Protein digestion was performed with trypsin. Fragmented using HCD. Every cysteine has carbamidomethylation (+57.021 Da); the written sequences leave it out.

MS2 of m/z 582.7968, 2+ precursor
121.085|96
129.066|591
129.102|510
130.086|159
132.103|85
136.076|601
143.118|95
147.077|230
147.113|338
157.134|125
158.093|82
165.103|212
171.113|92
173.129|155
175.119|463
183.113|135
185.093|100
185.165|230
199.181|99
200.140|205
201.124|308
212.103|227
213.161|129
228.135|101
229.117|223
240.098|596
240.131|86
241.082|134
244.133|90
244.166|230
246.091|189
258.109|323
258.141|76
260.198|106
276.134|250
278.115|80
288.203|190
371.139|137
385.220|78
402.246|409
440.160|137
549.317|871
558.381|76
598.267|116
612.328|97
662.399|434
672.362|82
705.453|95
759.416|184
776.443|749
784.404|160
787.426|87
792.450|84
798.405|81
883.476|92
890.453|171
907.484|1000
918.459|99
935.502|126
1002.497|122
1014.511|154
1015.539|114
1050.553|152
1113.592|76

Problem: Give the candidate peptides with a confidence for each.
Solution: EQMNLFNLR, near certain

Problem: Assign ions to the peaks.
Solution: 158.093 -> y1-17 | 175.119 -> y1 | 200.140 -> internal NL-28 | 228.135 -> internal NL | 240.098 -> b2-18 | 241.082 -> b2-17 | 246.091 -> internal MN | 258.109 -> b2 | 288.203 -> y2 | 371.139 -> b3-18 | 385.220 -> y3-17 | 402.246 -> y3 | 549.317 -> y4 | 598.267 -> b5-18 | 662.399 -> y5 | 759.416 -> y6-17 | 776.443 -> y6 | 890.453 -> y7-17 | 907.484 -> y7

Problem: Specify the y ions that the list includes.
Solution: y1, y2, y3, y4, y5, y6 and y7.

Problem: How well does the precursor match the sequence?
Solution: Computed m/z 582.7951, giving +2.8 ppm error.

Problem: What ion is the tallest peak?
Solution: The signal at m/z 907.484 is annotated y7: the last 7 residues (MNLFNLR), charge 1+.